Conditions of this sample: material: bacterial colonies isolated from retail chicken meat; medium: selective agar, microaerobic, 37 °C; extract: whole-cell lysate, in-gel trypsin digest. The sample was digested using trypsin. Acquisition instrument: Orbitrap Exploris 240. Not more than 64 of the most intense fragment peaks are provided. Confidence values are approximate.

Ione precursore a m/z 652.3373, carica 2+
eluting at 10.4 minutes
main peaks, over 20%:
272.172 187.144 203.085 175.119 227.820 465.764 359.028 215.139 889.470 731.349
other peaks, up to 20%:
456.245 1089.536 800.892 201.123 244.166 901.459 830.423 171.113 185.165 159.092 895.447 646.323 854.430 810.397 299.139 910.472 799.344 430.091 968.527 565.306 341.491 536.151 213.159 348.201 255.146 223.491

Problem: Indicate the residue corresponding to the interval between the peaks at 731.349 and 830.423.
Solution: The spacing of 99.074 matches valine (V), whose residue mass is 99.068.

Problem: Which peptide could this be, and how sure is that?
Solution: TLSTAVWTGDPR
Probability: 99%
Close rivals: none

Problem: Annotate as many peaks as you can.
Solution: 159.092: W immonium | 171.113: int. AV | 175.119: y1 | 187.144: a2 | 201.123: int. LS | 215.139: b2 | 255.146: y2-NH3 | 272.172: y2 | 456.245: b5-H2O | 731.349: y6 | 830.423: y7 | 901.459: y8 | 1089.536: y10

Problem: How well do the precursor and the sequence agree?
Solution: The deviation from the calculated m/z of 652.3357 is +2.5 ppm.

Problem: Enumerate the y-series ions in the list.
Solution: y1, y2, y6, y7, y8 and y10.